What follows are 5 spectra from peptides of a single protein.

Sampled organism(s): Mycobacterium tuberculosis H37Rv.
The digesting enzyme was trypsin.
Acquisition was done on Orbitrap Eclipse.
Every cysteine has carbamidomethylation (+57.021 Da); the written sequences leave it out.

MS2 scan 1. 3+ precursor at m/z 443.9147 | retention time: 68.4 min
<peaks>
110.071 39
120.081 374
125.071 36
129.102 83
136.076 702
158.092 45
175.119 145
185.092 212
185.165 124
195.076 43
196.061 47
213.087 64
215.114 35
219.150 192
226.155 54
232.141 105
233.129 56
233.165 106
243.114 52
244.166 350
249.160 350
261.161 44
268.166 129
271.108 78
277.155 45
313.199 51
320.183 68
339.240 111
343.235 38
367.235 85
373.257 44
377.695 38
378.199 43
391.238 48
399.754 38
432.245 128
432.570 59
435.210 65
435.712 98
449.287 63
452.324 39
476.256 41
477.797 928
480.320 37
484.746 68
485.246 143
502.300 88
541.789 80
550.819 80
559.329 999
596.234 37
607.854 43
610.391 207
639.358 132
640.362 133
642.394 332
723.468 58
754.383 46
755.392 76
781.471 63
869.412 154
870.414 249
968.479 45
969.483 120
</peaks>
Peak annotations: immonium Y (136.08), y1-NH3 (158.09), y1 (175.12), a2 (185.09), b2-H2O (195.08), b2 (213.09), y2-NH3 (215.11), y2 (232.14), internal GVR (313.20), y7-NH3 2+ (391.24), y7 2+ (399.75), y8 2+ (449.29), y9 2+ (477.80), b9-NH3 2+ (484.75), y10-NH3 2+ (550.82), y10 2+ (559.33), y11 2+ (607.85), y6 (642.39), y7-NH3 (781.47), b9-NH3 (968.48)
Peptide call: DPYGVRPLSLGR (0.99)
Another precursor seems to contribute: VFLVDDHEVVR (3+, m/z 443.24): y3 (373.26), y4 (502.30), y5 (639.36), y6 (754.38), y7 (869.41)

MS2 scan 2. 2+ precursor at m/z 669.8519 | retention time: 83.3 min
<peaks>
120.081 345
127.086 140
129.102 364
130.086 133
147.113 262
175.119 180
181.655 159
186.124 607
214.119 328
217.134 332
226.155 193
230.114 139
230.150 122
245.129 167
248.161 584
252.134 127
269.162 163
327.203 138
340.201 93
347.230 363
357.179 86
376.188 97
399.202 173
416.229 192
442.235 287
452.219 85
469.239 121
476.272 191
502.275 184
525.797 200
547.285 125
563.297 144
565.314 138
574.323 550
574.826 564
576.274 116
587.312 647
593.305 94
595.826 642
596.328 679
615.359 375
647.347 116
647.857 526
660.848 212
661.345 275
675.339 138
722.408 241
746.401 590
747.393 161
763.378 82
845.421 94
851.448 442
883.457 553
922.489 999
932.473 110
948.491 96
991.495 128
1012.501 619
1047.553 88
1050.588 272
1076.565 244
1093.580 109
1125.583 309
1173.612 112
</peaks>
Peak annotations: y1 (175.12), a2 (186.12), b2 (214.12), b3 (327.20), y8 2+ (442.24), y5 (502.28), y10 2+ (563.30), a5 (565.31), b5-NH3 (576.27), b5 (593.31), y6 (615.36), parent-H2O 2+ (660.85), parent-NH3 2+ (661.35), y7 (746.40), y8 (883.46), y9 (1012.50), y10 (1125.58)
Peptide call: NVIEHMLANAAR (0.99)

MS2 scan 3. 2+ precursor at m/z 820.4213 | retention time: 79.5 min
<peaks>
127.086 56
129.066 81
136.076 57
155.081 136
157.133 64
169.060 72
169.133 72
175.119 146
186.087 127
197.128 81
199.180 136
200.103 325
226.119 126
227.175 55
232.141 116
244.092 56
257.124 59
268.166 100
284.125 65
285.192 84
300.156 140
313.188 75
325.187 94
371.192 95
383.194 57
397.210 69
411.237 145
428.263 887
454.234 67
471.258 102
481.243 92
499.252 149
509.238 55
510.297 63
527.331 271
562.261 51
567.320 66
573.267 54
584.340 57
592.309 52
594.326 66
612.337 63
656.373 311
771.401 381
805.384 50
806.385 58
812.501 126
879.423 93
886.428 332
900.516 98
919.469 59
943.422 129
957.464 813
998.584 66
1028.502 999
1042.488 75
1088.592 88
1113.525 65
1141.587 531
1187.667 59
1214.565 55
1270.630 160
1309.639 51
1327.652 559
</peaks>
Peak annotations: b2 (129.07), internal VP-CO (169.13), y1 (175.12), internal VP (197.13), b3 (200.10), y2 (232.14), a4 (285.19), internal LGE (300.16), b4 (313.19), internal ALGE (371.19), y4-NH3 (411.24), y4 (428.26), a6 (471.26), b6-H2O (481.24), b6 (499.25), y5 (527.33), a7 (584.34), b7-H2O (594.33), b7 (612.34), y6 (656.37), y7 (771.40), y8 (886.43), y9 (957.46), y10 (1028.50), y11 (1141.59), y12 (1270.63), b14 (1309.64), y13 (1327.65)
Peptide call: GAALGELAADDEVPVGR (0.99)
Another precursor seems to contribute: LIEATAVSAEFGM[+15.9949]TGK (2+, m/z 820.92): b2 (227.18), y5 (509.24), y9 (943.42), y10 (1042.49), y11 (1113.53)

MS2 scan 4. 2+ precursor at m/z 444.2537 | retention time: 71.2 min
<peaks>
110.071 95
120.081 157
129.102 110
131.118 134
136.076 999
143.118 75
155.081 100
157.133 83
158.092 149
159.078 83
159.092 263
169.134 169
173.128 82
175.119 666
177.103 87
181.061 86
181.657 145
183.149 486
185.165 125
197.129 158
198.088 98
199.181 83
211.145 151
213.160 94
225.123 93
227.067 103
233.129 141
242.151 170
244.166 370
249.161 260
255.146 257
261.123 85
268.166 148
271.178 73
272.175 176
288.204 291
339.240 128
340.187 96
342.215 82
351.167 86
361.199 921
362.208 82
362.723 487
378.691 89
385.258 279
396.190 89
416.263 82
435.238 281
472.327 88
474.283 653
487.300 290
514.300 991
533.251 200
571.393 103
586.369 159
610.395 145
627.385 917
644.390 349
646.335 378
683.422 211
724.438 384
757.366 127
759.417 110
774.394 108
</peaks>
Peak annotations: immonium Y (136.08), y1-NH3 (158.09), y1 (175.12), a2 (233.13), y2-NH3 (255.15), b2 (261.12), y2 (272.18), internal PIE (340.19), y6 2+ (362.72), y3 (385.26), y4 (514.30), y5 (627.39), y6 (724.44)
Peptide call: YPIELPR (0.99)
Another precursor seems to contribute: GFPVALGAR (2+, m/z 444.26): y4 (416.26), y5 (487.30), y6 (586.37), y7 (683.42)

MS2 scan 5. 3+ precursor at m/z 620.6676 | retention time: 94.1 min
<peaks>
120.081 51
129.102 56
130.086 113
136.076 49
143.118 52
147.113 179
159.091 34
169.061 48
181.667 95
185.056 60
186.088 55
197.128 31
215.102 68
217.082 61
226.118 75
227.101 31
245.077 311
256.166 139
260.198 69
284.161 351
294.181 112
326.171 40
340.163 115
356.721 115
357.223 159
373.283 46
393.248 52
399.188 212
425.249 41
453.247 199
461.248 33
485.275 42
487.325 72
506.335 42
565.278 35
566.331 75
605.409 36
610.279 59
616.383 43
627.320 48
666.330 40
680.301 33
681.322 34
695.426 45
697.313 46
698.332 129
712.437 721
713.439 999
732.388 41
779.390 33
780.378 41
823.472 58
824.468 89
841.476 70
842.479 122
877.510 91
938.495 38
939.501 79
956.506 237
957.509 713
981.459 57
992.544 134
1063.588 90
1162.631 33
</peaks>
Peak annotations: immonium F (120.08), y1-H2O (129.10), y1-NH3 (130.09), y1 (147.11), b2-NH3 (169.06), b2 (186.09), y3 2+ (197.13), y2 (294.18), y3 (393.25), y4 (506.34), y5 (605.41), b7-NH3 (610.28), b7 (627.32), b8-NH3 (681.32), b9-H2O (779.39), b9-NH3 (780.38), y8 (877.51), y9 (992.54), y10 (1063.59), y11 (1162.63)
Peptide call: GQEAAGIAVADGSQVLVFK (0.99)

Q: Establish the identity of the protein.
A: Amidophosphoribosyltransferase (purF, P9WHQ7).

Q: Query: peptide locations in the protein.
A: GQEAAGIAVADGSQVLVFK (62-80), DPYGVRPLSLGR (214-225), YPIELPR (486-492), NVIEHMLANAAR (499-510), GAALGELAADDEVPVGR (511-527).

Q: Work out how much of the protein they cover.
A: In residues: 67 of 527, or 13%.